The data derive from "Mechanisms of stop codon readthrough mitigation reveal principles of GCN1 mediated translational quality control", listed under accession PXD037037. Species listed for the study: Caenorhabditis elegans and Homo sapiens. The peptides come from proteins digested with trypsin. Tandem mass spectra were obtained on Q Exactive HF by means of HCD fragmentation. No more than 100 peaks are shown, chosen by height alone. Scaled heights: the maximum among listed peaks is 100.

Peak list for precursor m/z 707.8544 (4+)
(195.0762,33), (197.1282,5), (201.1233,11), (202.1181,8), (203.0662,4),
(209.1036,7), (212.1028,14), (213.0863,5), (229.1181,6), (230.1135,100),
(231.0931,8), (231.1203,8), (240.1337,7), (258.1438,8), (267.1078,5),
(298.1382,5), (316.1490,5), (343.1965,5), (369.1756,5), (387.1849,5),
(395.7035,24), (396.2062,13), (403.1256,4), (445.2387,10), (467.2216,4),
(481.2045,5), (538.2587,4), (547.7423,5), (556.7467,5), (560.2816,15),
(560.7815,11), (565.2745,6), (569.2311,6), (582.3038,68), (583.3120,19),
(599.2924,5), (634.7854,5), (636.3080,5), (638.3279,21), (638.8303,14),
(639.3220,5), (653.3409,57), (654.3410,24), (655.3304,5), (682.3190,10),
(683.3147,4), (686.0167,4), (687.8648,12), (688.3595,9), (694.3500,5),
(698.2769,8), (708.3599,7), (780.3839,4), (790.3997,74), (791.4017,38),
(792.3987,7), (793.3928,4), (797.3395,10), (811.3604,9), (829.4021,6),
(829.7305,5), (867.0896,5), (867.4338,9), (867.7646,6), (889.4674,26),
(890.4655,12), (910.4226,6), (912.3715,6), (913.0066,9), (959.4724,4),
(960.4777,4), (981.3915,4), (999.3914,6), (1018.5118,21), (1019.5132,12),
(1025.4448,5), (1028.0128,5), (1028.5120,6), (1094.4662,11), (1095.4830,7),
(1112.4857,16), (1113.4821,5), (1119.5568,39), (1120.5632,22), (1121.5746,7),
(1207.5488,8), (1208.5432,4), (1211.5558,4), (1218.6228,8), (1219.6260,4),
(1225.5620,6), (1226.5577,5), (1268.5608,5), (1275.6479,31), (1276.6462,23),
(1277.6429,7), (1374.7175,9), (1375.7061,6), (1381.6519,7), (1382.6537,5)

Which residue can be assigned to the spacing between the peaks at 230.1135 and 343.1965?
A difference of 113.0830 is observed; it matches leucine or isoleucine (L/I), residue mass 113.0841.

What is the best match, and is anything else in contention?
TQIDSTQHEVDSLVGVTEVHAPFYR, 0.99

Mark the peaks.
582.3038: y4, 653.3409: y5, 790.3997: y6, 395.7035: y6²⁺, 889.4674: y7, 445.2387: y7²⁺, 1018.5118: y8, 1119.5568: y9, 560.2816: y9²⁺, 1218.6228: y10, 1275.6479: y11, 638.3279: y11²⁺, 1374.7175: y12, 687.8648: y12²⁺, 1028.0128: y18²⁺, 829.4021: y22³⁺, 867.0896: y23³⁺, 230.1135: b2, 343.1965: b3, 565.2745: y4-NH3, 636.3080: y5-NH3, 212.1028: b2-H2O, 213.0863: b2-NH3, 202.1181: a2, 201.1233: internal-SL, 203.0662: internal-DS, 209.1036: internal-HA, 229.1181: internal-ID, 240.1337: internal-GVT-H2O, 258.1438: internal-GVT, 267.1078: internal-HE, 298.1382: internal-IDS-H2O, 316.1490: internal-IDS, 387.1849: internal-GVTE, 467.2216: internal-TEVH, 481.2045: internal-HEVD, 396.2062: y6²⁺ iso1, 560.7815: y9²⁺ iso1, 583.3120: y4 iso1, 638.8303: y11²⁺ iso1, 654.3410: y5 iso1, 791.4017: y6 iso1, 792.3987: y6 iso2, 829.7305: y22³⁺ iso1, 890.4655: y7 iso1, 1019.5132: y8 iso1, 1028.5120: y18²⁺ iso1, 1120.5632: y9 iso1, 1121.5746: y9 iso2, 1219.6260: y10 iso1, 1276.6462: y11 iso1, 1277.6429: y11 iso2

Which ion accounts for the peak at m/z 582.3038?
The signal at m/z 582.3038 is annotated y4: the last 4 residues (PFYR), charge 1+.

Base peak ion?
The peak at m/z 230.1135 is assigned to b2, which represents the first 2 residues (TQ), charge 1+.

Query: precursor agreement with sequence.
Error +3.8 ppm vs. calculated m/z 707.8517.

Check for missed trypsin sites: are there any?
Zero.